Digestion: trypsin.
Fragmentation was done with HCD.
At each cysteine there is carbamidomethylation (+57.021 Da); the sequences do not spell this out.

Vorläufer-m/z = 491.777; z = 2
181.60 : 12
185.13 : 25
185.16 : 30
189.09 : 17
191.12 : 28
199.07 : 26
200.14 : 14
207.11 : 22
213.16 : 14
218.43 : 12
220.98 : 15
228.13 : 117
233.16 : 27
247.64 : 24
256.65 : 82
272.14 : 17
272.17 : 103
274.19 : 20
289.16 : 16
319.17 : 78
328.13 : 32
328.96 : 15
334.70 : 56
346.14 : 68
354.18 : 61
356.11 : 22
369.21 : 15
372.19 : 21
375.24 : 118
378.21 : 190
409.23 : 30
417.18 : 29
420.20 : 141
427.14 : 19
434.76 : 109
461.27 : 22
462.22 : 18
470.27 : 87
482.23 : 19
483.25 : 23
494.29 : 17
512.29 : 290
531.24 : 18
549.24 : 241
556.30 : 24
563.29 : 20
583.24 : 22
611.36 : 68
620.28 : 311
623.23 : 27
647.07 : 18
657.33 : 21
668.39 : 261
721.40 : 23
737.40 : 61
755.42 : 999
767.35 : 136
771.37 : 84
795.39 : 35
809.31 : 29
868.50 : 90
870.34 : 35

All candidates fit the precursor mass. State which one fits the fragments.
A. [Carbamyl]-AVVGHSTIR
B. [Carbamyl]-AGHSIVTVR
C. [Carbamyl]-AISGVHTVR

Option C.

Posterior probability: 99%
Assignments:
- a2, 200.14
- b2, 228.13
- y4-H2O++, 247.64
- y4++, 256.65
- y2, 274.19
- y6++, 334.70
- b4-H2O, 354.18
- y7-H2O++, 369.21
- b4, 372.19
- y3, 375.24
- y7++, 378.21
- y8++, 434.76
- y4-H2O, 494.29
- y4, 512.29
- y5, 611.36
- y6, 668.39
- y7-H2O, 737.40
- y7, 755.42
- y8, 868.50